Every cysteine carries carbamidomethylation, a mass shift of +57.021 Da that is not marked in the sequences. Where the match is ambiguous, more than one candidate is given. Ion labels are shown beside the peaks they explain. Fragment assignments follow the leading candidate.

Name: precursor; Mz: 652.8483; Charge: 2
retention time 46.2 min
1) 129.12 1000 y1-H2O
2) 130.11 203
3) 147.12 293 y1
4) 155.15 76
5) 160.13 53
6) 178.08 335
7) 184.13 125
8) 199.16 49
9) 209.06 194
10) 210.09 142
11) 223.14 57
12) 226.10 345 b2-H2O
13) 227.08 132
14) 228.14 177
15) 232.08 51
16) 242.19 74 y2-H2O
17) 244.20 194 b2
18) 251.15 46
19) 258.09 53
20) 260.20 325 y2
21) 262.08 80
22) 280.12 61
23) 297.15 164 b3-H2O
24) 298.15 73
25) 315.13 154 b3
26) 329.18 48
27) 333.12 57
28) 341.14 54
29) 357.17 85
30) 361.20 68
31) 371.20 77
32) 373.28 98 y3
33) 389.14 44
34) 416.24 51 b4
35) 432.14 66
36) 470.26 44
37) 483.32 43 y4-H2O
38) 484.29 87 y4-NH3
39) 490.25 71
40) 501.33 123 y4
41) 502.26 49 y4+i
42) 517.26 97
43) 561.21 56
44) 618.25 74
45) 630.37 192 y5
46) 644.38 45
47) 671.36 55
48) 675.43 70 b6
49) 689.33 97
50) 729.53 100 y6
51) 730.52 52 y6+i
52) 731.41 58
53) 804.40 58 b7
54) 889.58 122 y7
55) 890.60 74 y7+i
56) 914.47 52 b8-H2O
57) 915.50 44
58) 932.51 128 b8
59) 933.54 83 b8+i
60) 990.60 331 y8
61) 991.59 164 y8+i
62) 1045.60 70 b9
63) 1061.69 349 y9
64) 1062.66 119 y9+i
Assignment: DKATCVEQILK
Estimated probability: 99%
Mods: only the fixed ones
Molecular formula: C55H97N15O19S
Mass error: +1.1 ppm
Intensity explained: 62%
Bond coverage: 9 of 10
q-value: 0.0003
Measured neutral mass: 1303.682 Da

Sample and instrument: The peptides result from digestion with trypsin. Peptides were fragmented with HCD. Fragment tolerance: 0.5 m/z.